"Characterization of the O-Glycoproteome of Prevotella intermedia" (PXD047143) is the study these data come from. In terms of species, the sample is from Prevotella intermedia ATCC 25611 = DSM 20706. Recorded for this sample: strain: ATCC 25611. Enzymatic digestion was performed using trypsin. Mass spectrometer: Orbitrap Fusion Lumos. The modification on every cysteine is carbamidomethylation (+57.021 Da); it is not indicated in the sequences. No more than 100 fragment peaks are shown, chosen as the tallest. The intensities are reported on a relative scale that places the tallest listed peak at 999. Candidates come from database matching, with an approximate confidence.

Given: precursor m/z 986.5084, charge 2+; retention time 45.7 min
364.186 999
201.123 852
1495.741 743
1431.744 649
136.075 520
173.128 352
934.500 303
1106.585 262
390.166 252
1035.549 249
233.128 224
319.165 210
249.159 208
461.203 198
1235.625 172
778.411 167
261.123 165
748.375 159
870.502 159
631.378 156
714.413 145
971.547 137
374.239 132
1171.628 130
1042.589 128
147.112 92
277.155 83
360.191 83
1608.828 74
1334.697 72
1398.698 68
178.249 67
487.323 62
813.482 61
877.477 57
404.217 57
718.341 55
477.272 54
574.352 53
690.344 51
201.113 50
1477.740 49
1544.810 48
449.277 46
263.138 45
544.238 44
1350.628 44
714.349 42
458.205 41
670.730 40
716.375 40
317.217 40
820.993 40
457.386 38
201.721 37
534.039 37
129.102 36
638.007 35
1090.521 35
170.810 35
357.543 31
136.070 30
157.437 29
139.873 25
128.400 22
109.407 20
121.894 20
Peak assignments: y1 at 147.112 | y3 at 317.217 | y4 at 374.239 | y5 at 487.323 | y6 at 574.352 | y7 at 631.378 | y8 at 778.411 | y9 at 877.477 | y10 at 934.500 | y11 at 1035.549 | y12 at 1106.585 | y13 at 1235.625 | y14 at 1398.698 | y15 at 1495.741 | y15 2+ at 748.375 | y16 at 1608.828 | b2 at 201.123 | b3 at 364.186 | b4 at 477.272 | y1-H2O at 129.102 | y8-CH4SO at 714.413 | y9-CH4SO at 813.482 | y10-CH4SO at 870.502 | y11-CH4SO at 971.547 | y12-CH4SO at 1042.589 | y13-CH4SO at 1171.628 | y14-CH4SO at 1334.697 | y15-CH4SO at 1431.744 | y15-H2O at 1477.740 | y15-CH4SO 2+ at 716.375 | a2 at 173.128 | a4 at 449.277 | PY-CO internal at 233.128 | YL-CO internal at 249.159 | PY internal at 261.123 | VY internal at 263.138 | YL internal at 277.155 | PYE internal at 390.166 | PYEA internal at 461.203 | imm Y at 136.075
Putative IDs:
1. TVYLPYEATGVM(ox)GSIGGIK	high, 99%
PTMs: oxidation on M12
Elemental formula: C89H142N20O28S
Theoretical neutral mass: 1971.0023 Da
Mass error: -0.0 ppm
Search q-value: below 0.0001
Neutral mass: 1971.002 Da
Stretches of unproven order: T1-V2, G17-I18